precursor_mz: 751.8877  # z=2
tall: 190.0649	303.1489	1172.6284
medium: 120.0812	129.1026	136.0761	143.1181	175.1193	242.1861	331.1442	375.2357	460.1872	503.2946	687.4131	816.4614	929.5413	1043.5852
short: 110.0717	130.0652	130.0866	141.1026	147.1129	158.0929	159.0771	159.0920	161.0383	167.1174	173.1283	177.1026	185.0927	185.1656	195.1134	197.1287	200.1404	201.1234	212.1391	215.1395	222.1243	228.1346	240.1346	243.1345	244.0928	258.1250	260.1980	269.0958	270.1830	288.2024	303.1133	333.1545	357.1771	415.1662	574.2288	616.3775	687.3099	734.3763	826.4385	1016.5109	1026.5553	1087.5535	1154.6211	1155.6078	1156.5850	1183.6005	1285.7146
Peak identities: y1 +R (175.12); y2 +L (288.20); y3 +S (375.24); y4 +Q (503.29); y5 +L (616.38); y6 +A (687.41); y7 +E (816.46); y8 +L (929.54); y9 +N (1043.59); y10 +E (1172.63); y11 +I (1285.71); b2 +[+57.0215]-C[+57.0215]I (331.14); b3 +E (460.19); b4 +N (574.23); b5 +L (687.31); y1-NH3 (158.09); y9-NH3 (1026.56); y10-H2O (1154.62); y10-NH3 (1155.61); a1 (190.06); a2 (303.15); internal-SL-CO (173.13); internal-NL-CO (200.14); internal-SL (201.12); internal-IE-CO (215.14); internal-NL (228.13); internal-IE (243.13); internal-EN (244.09); internal-IEN (357.18)
Call: [+57.0215]-C[+57.0215]IENLEALQSLR
Confidence in the match: fair, 70%
Other candidates: other, speculative, 30%
Measured neutral mass: 1501.761 Da

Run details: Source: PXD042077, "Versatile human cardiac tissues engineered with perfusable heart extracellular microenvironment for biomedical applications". organism=Sus scrofa domesticus. Sample details: material: decellularized heart extracellular matrix hydrogel. The proteins underwent trypsin digestion. Fragmentation by HCD; spectra measured on Q Exactive HF.